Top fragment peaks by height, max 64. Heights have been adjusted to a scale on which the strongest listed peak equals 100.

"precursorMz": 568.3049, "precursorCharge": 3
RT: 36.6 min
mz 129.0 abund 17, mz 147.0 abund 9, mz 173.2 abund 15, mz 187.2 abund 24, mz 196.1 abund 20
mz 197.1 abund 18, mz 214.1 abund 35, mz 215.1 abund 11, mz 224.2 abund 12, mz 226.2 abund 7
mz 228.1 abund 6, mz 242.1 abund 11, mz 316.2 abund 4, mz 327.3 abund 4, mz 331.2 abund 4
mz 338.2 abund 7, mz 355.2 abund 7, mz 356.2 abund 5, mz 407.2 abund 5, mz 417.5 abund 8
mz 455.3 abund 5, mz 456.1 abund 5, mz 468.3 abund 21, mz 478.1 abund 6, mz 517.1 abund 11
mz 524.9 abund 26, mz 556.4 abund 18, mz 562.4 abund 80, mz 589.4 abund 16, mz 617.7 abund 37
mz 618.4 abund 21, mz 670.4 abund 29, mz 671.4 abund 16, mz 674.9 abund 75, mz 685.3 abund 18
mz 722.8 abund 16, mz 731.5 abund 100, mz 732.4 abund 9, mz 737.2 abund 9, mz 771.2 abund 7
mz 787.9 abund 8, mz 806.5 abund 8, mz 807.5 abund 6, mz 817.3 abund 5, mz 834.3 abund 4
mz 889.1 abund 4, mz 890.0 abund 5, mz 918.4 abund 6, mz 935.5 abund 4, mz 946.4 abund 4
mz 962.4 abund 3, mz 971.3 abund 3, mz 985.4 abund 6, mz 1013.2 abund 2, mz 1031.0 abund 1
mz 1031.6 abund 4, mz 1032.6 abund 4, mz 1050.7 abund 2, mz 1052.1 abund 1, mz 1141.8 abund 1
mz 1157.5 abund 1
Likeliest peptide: QILNGELTGGAFRNGR - near certain
Modifications: none | Formula: C72H119N25O23 | Precursor error: +1.1 ppm | Share of listed intensity explained: 59% | Cleavages seen: 8 of 15 | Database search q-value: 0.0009 | Taxon: Mus musculus | Observed mass: 1701.893 Da | Stretches of unproven order: G9-R16
Fragment annotation: [(731.5, "y14^2"), (562.4, "precursor-H2O^3"), (674.9, "y13^2"), (617.7, "y12^2"), (214.1, "a2 or y2-H2O"), (670.4, "b13-H2O^2"), (524.9, "y10^2"), (468.3, "y9^2"), (589.4, "y11^2"), (224.2, "b2-H2O"), (242.1, "b2"), (417.5, "y8^2"), (787.9, "y15^2"), (338.2, "b3-NH3"), (355.2, "b3"), (918.4, "y9-NH3"), (834.3, "y8"), (935.5, "y9"), (327.3, "a3")]

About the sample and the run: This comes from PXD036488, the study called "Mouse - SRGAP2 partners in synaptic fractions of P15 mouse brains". Taxon: Mus musculus. The study identifies proteins that form complexes with SRGAP2 in developing synapses. The sample: strain: Swiss; material: brain synaptic membrane fraction; time: postnatal day 15; extract: co-immunoprecipitation, on-bead tryptic digest. The enzyme used for digestion was trypsin. Fragmentation: HCD; instrument: Orbitrap Fusion. Fragment masses are of low resolution, good to about 0.5 m/z.